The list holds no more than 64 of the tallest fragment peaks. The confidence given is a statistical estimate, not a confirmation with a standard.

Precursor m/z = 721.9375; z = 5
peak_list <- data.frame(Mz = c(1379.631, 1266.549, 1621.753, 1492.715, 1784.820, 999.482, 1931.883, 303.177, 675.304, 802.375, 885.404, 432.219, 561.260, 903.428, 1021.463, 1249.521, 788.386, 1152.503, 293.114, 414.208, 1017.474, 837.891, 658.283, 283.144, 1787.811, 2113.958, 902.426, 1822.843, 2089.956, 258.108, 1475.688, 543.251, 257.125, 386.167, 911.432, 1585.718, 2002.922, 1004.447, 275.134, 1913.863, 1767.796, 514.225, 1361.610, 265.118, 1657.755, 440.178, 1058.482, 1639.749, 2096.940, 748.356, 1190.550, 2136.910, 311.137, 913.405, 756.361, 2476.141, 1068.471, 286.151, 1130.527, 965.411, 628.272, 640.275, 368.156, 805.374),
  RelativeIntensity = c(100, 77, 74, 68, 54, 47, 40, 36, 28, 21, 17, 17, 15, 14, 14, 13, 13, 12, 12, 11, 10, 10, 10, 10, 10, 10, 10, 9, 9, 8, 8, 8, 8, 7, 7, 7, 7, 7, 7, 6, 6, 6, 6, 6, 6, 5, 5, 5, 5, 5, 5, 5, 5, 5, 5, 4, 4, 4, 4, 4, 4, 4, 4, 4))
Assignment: unassigned
Neutral mass: 3604.651 Da

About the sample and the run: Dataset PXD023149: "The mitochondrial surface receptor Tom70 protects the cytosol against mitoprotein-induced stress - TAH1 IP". Species of origin: Saccharomyces cerevisiae. Sample conditions: material: cell lysate; extract: GFP-Trap immunoprecipitate. Digestion was done with trypsin. MS instrument: Q Exactive HF. Where isotope peaks gave a fragment's charge, it was converted to its singly charged m/z.